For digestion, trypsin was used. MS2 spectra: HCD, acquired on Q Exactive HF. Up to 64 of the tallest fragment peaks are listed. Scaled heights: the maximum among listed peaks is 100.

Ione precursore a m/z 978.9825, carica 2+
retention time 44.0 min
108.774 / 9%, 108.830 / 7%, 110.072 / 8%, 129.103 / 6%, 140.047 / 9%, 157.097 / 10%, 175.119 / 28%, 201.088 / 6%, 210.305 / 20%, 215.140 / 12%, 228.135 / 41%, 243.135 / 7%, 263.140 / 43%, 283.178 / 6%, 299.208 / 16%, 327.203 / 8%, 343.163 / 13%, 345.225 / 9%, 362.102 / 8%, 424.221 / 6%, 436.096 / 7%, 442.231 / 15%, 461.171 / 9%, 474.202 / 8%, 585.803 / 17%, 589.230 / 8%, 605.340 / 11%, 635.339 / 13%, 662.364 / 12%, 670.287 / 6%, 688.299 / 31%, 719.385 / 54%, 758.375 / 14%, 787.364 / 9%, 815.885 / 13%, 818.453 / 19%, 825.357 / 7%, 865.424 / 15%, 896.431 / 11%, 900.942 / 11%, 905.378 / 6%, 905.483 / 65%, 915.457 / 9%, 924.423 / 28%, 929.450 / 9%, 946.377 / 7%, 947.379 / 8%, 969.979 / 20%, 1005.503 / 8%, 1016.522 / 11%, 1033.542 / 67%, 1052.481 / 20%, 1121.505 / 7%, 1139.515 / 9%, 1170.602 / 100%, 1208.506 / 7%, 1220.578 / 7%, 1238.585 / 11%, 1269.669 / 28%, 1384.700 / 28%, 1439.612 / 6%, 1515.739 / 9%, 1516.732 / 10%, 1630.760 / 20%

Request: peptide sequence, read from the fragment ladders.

The neutral mass of the precursor (m/z 978.9825, 2+) is 1955.950 Da.

Series: y; read from: C-terminus; start: water plus a proton (19.018):
y1 175.119: +156.101 = R
y3 345.225: +170.106 = a gap, perhaps A + V, or G + L/I
y5 605.340: +260.115 = a gap, perhaps L/I + M(+15.99), or P + Y
y6 662.364: +57.024 = G
y7 719.385: +57.021 = G
y8 818.453: +99.068 = V
y9 905.483: +87.030 = S
y10 1033.542: +128.059 = Q
y11 1170.602: +137.060 = H
y12 1269.669: +99.067 = V
y13 1384.700: +115.031 = D
y14 1515.739: +131.039 = M
y15 1630.760: +115.021 = D
Last y ion to MH+: 326.20 = unidentified residues

We read the b series from the N-terminus, starting from a proton (1.007):
b ion 157.097: +156.090 = a gap, perhaps R, or G + V
b ion 228.135: +71.038 = A
b ion 327.203: +99.068 = V
b ion 442.231: +115.028 = D
b ion 688.299: +246.068 = a gap, perhaps D + M
b ion 787.364: +99.065 = V
b ion 924.423: +137.059 = H
b ion 1052.481: +128.058 = Q
b ion 1139.515: +87.034 = S
b ion 1238.585: +99.070 = V

What the steps support is (156.090 Da)AVDMDVHQSVGG(260.115 Da)(170.106 Da)R; they leave the rest open.

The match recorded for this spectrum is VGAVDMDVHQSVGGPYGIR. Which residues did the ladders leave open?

Gap 156.090 -> VG (156.090)
Gap 260.115 -> PY (260.116)
Gap 170.106 -> GI (170.106)
Its calculated mass is 1955.952 Da, and the precursor gives 1955.950.

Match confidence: very strong, 99%
Annotation:
m/z 175.119: y1
m/z 345.225: y3
m/z 605.340: y5
m/z 662.364: y6
m/z 719.385: y7
m/z 818.453: y8
m/z 905.483: y9
m/z 1033.542: y10
m/z 1170.602: y11
m/z 585.803: y11^2+
m/z 1269.669: y12
m/z 635.339: y12^2+
m/z 1384.700: y13
m/z 1515.739: y14
m/z 758.375: y14^2+
m/z 1630.760: y15
m/z 815.885: y15^2+
m/z 865.424: y16^2+
m/z 900.942: y17^2+
m/z 929.450: y18^2+
m/z 157.097: b2
m/z 228.135: b3
m/z 327.203: b4
m/z 442.231: b5
m/z 688.299: b7
m/z 787.364: b8
m/z 924.423: b9
m/z 1052.481: b10
m/z 1139.515: b11
m/z 1238.585: b12
m/z 1016.522: y10-17
m/z 424.221: b5-18
m/z 670.287: b7-18
m/z 1121.505: b11-18
m/z 1220.578: b12-18
m/z 129.103: a2
m/z 299.208: a4
m/z 896.431: a9
m/z 969.979: prec-18^2+
m/z 343.163: int GAVD
m/z 362.102: int DMD
m/z 461.171: int VDMD
m/z 110.072: Imm-H
m/z 1516.732: y14 M+1